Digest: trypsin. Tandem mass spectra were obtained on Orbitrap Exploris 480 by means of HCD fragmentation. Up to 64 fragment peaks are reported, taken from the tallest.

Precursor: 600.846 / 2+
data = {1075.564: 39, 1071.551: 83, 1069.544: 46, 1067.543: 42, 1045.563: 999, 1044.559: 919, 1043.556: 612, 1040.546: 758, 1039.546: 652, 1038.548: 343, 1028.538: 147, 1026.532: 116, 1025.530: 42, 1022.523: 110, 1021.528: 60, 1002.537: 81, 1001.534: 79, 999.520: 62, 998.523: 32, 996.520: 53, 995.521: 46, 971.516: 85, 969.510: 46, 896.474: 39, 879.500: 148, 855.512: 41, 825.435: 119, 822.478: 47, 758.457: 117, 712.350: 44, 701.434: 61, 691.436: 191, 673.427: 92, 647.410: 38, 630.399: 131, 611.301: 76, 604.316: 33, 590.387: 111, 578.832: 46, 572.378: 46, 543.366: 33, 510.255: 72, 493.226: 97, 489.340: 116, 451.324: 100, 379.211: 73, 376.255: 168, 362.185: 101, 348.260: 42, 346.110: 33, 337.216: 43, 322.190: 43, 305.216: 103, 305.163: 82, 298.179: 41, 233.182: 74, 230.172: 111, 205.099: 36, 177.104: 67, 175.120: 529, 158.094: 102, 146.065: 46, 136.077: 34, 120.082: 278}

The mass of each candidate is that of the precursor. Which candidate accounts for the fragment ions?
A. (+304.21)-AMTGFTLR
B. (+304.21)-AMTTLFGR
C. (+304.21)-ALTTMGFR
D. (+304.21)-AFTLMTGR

(C)
Matched b and y fragment ions: 3 for A, 5 for B, 13 for C and 3 for D.

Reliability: very strong
Fragment ions: [(175.120, "y(1)"), (322.190, "y(2)"), (379.211, "y(3)"), (510.255, "y(4)"), (611.301, "y(5)"), (712.350, "y(6)"), (825.435, "y(7)"), (376.255, "b(1)"), (489.340, "b(2)"), (590.387, "b(3)"), (691.436, "b(4)"), (822.478, "b(5)"), (879.500, "b(6)"), (158.094, "y(1)-NH3"), (305.163, "y(2)-NH3"), (362.185, "y(3)-NH3"), (493.226, "y(4)-NH3"), (572.378, "b(3)-H2O"), (673.427, "b(4)-H2O"), (348.260, "a(1)"), (120.082, "F immonium"), (305.216, "intact tag")]